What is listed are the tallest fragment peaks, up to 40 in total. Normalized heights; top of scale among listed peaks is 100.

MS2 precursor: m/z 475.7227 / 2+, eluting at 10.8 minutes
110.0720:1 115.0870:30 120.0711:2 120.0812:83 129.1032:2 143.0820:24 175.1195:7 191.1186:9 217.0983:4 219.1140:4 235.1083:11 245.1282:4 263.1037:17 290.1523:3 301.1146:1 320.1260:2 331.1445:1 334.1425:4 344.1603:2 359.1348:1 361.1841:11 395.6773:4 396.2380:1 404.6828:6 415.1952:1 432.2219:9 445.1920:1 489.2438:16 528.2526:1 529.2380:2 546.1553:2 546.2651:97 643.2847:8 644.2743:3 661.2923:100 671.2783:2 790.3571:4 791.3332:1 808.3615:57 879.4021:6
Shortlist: {"AAFDGGAGER": "99%"}
Modifications: none | Matched intensity: 96% | Source protein: Methyl-accepting chemotaxis protein (DVU_1884, Q72AV6) | Location: 261-270 | Precursor neutral mass: 949.431 Da | Residues the ladder does not order: G8-E9
Fragment assignments: a2 = 115.0870, immonium F = 120.0812, b2 = 143.0820, y1 = 175.1195, internal-AF-CO = 191.1186, internal-AF = 219.1140, internal-FD-CO = 235.1083, y5++ = 245.1282, internal-FD = 263.1037, b3 = 290.1523, internal-DGGA = 301.1146, internal-FDG = 320.1260, internal-AFD = 334.1425, y3-NH3 = 344.1603, y3 = 361.1841, y8-H2O++ = 395.6773, y8++ = 404.6828, y4-NH3 = 415.1952, y4 = 432.2219, y5 = 489.2438, y6-H2O = 528.2526, y6-NH3 = 529.2380, y6 = 546.2651, y7-H2O = 643.2847, y7 = 661.2923, y8-H2O = 790.3571, y8-NH3 = 791.3332, y8 = 808.3615, y9 = 879.4021

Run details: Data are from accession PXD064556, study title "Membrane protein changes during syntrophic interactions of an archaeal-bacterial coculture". Species in the dataset: Nitratidesulfovibrio vulgaris str. Hildenborough and Methanococcus maripaludis S2. For digestion, trypsin was used. Peptides were fragmented with HCD and the spectra were recorded on Orbitrap Exploris 480.